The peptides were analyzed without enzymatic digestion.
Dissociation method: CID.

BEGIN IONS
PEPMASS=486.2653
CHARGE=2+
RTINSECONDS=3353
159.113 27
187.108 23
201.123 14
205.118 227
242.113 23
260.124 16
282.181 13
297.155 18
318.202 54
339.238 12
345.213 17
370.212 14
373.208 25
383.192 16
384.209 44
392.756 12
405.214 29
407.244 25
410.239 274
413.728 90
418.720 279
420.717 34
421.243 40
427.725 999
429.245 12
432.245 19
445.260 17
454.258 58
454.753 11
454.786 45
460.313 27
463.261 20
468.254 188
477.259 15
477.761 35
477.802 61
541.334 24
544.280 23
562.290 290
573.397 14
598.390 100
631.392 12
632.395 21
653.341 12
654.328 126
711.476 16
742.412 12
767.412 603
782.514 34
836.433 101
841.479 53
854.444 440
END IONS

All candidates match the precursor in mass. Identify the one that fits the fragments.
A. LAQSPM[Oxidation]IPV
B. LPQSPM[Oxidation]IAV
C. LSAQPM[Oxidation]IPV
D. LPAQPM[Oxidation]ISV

D. Series b and y, matched ions: 1 for A, 1 for B, 2 for C and 8 for D.

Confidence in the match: 99%
Fragment assignments:
| m/z | ion |
|---|---|
| 205.118 | y2 |
| 318.202 | y3 |
| 562.290 | y5 |
| 282.181 | b3 |
| 410.239 | b4 |
| 654.328 | b6 |
| 767.412 | b7 |
| 854.444 | b8 |
| 187.108 | y2-H2O |
| 544.280 | y5-H2O |
| 836.433 | b8-H2O |
| 477.259 | precursor-H2O 2+ |
| 201.123 | int. IS |
| 297.155 | int. PAQ |